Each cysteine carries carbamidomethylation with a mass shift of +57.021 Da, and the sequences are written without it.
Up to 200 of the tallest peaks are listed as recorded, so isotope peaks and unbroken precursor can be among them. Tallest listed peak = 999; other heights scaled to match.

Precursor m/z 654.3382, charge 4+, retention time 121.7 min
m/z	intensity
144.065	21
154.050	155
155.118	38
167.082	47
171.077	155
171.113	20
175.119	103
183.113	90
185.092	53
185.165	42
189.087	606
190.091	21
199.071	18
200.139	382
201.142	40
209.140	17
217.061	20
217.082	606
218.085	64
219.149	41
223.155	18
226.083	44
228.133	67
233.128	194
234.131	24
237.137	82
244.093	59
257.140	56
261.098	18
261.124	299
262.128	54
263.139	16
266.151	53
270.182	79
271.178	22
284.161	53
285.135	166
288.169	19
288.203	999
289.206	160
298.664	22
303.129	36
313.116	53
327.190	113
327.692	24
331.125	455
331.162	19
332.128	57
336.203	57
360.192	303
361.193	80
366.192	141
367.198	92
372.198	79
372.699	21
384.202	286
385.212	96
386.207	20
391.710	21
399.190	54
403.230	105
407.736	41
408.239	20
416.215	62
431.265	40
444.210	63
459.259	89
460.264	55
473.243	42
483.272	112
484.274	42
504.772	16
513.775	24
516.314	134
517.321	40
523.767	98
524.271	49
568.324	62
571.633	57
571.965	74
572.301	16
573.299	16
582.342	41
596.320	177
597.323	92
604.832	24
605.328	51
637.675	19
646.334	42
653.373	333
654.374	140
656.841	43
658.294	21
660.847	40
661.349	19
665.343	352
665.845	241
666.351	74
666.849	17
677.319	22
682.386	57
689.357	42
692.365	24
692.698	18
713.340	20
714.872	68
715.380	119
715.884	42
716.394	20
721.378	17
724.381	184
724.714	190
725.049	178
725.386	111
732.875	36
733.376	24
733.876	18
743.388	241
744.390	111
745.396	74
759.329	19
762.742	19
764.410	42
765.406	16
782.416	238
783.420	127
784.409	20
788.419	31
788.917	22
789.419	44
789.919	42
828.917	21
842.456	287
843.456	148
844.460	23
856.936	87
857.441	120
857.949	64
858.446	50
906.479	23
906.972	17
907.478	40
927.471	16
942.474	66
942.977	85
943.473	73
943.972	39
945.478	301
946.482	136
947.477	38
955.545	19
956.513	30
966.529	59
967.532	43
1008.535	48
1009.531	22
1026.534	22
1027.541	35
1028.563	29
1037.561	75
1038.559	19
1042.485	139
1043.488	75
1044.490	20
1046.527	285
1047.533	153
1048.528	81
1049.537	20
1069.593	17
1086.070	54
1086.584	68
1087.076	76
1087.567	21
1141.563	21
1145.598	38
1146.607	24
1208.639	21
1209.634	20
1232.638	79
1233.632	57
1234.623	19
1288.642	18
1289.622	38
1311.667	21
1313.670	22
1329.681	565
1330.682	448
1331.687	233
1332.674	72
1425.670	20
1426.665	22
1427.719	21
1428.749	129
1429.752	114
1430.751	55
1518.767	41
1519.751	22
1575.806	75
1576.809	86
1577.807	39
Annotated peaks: 175.119 = y1 +R | 288.203 = y2 +L | 403.230 = y3 +D | 516.314 = y4 +I | 327.190 = y5++ +H | 782.416 = y6 +E | 391.710 = y6++ | 945.478 = y7 +Y | 473.243 = y7++ | 1046.527 = y8 +T | 523.767 = y8++ | 1145.598 = y9 +V | 1232.638 = y10 +S | 1329.681 = y11 +P | 665.343 = y11++ | 1428.749 = y12 +V | 714.872 = y12++ | 1575.806 = y13 +F | 788.419 = y13++ | 856.936 = y14++ +H | 571.633 = y14+++ | 906.479 = y15++ +V | 637.675 = y16+++ +V | 1086.070 = y18++ +PY | 724.381 = y18+++ | 217.082 = b2 +SE | 331.125 = b3 +N | 444.210 = b4 +L | 271.178 = y2-NH3 | 386.207 = y3-NH3 | 764.410 = y6-H2O | 927.471 = y7-H2O | 1311.667 = y11-H2O | 199.071 = b2-H2O | 313.116 = b3-H2O | 189.087 = a2 | 303.129 = a3 | 416.215 = a4 | 167.082 = internal PS-H2O | 185.092 = internal PS | 200.139 = internal NL-CO | 209.140 = internal VH-CO | 226.083 = internal EN-H2O | 228.133 = internal NL | 233.128 = internal PY-CO | 237.137 = internal VH | 244.093 = internal EN | 257.140 = internal HF-CO | 261.124 = internal PY | 263.139 = internal YV | 266.151 = internal VPS-H2O | 284.161 = internal VPS | 285.135 = internal HF | 336.203 = internal VVH | 360.192 = internal PYV | 384.202 = internal VHF | 459.259 = internal PYVV | 483.272 = internal VVHF | 596.320 = internal PYVVH | 677.319 = internal PSVTYE | 743.388 = internal PYVVHF | 190.091 = a2 13C | 201.142 = internal NL-CO 13C | 218.085 = b2 13C | 234.131 = internal PY-CO 13C | 262.128 = internal PY 13C | 289.206 = y2 13C | 327.692 = y5++ 13C | 332.128 = b3 13C | 361.193 = internal PYV 13C | 460.264 = internal PYVV 13C | 484.274 = internal VVHF 13C | 517.321 = y4 13C | 524.271 = y8++ 13C | 571.965 = y14+++ 13C | 572.301 = y14+++ 13C2 | 597.323 = internal PYVVH 13C | 665.845 = y11++ 13C | 666.351 = y11++ 13C2 | 666.849 = y11++ 13C3 | 724.714 = y18+++ 13C | 725.049 = y18+++ 13C2 | 725.386 = y18+++ 13C3 | 744.390 = internal PYVVHF 13C | 745.396 = internal PYVVHF 13C2 | 765.406 = y6-H2O 13C | 783.420 = y6 13C | 788.917 = y13++ 13C | 857.441 = y14++ 13C | 857.949 = y14++ 13C2 | 858.446 = y14++ 13C3 | 906.972 = y15++ 13C | 946.482 = y7 13C | 947.477 = y7 13C2 | 1047.533 = y8 13C | 1048.528 = y8 13C2 | 1049.537 = y8 13C3 | 1146.607 = y9 13C | 1233.632 = y10 13C | 1330.682 = y11 13C | 1331.687 = y11 13C2 | 1429.752 = y12 13C | 1430.751 = y12 13C2 | 1576.809 = y13 13C | 1577.807 = y13 13C2
Best match: SENLPYVVHFVPSVTYEHIDLR
How sure: near certain, 99%
Formula: C121H180N30O35
Theoretical neutral mass: 2613.3227 Da
Precursor mass error: +0.4 ppm
Intensity explained: 73%
Bond coverage: 19 of 21
Organism: Bdellovibrio bacteriovorus
Residues the ladder does not order: S1-E2, P5-Y6

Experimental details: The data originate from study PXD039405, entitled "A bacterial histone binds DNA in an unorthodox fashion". Experimental condition: organism: Bdellovibrio bacteriovorus; material: cells; extract: whole cell extract; method: Q Exactive, HCD, 120 min gradient. The enzyme used for digestion was trypsin. Fragment ions were generated by HCD.